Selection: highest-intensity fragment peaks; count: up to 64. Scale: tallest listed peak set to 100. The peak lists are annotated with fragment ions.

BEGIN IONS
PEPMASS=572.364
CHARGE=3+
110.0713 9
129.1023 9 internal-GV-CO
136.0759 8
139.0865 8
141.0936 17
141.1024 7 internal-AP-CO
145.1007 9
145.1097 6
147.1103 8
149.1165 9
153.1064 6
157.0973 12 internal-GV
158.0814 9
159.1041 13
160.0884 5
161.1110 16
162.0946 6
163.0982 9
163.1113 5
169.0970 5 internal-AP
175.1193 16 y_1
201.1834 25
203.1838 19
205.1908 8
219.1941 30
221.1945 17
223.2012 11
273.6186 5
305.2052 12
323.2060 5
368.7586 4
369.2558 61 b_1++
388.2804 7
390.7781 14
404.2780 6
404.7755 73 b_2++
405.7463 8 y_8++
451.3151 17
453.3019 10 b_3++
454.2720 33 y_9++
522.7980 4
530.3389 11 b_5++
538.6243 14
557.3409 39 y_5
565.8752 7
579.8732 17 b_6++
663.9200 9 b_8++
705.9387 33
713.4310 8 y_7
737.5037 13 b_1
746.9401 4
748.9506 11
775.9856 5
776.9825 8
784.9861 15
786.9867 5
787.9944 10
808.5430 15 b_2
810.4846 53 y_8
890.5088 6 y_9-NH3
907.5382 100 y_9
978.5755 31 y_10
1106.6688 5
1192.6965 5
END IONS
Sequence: (itraq8)-K(itraq8)APPGVPAITR, probability 0.99
Modified residues: an iTRAQ 8-plex tag on the N-terminus and an iTRAQ 8-plex tag on K1; Formula: C64[13C]14H135N21[15N]2O19; Share of listed intensity explained: 55%; Backbone bonds with an ion: 8 of 10; Measured neutral mass: 1714.070 Da; Residues the ladder does not order: P7-A8, I9-T10

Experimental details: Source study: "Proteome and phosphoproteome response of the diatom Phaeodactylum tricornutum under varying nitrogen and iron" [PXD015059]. The analysed material came from Phaeodactylum tricornutum. Conditions of this sample: material: cells; fraction: fraction 3. What were the spectra measured on? LTQ Orbitrap Velos.